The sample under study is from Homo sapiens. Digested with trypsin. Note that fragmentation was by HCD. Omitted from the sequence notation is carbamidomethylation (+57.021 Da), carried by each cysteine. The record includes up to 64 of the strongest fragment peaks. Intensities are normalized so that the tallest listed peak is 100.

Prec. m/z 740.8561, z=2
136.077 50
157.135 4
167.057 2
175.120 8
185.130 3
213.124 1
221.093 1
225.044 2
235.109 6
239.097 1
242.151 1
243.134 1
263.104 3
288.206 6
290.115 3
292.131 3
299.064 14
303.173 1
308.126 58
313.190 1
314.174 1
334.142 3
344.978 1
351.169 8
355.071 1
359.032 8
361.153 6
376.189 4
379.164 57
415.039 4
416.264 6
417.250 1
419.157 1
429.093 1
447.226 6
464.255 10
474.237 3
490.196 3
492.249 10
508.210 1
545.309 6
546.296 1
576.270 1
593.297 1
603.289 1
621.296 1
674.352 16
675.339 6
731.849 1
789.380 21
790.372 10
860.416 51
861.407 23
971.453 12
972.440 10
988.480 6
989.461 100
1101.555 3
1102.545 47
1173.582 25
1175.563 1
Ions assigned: {"175.12": "y1 +R", "288.21": "y2 +L", "416.26": "y3 +Q", "545.31": "y4 +E", "674.35": "y5 +E", "789.38": "y6 +D", "860.42": "y7 +A", "989.46": "y8 +Q(deam)", "1102.55": "y9 +I", "1173.58": "y10 +A", "308.13": "b3 +SGY", "379.16": "b4 +A", "492.25": "b5 +I", "621.30": "b6 +Q(deam)", "971.45": "y8-H2O", "972.44": "y8-NH3", "290.12": "b3-H2O", "361.15": "b4-H2O", "474.24": "b5-H2O", "351.17": "a4", "464.26": "a5", "593.30": "a6", "731.85": "p-H2O^2", "157.14": "internal AI-CO", "185.13": "internal AI", "221.09": "internal GY", "235.11": "internal YA", "242.15": "internal QL", "243.13": "internal IQ(deam)", "292.13": "internal GYA", "314.17": "internal AIQ(deam)", "136.08": "Y immonium"}
Ranking: {"SGYAIQ(deam)ADEEQLR": "99%"}
Calculated mass: 1479.6842 Da
Precursor error: +9.1 ppm
Explained intensity: 82%
Cleavages seen: 10 of 12
Protein: Nucleoporin p54 (NUP54, Q7Z3B4)
Location: 399-411
Organism: Homo sapiens
Neutral mass: 1479.698 Da
Order taken from the database: S1-Y3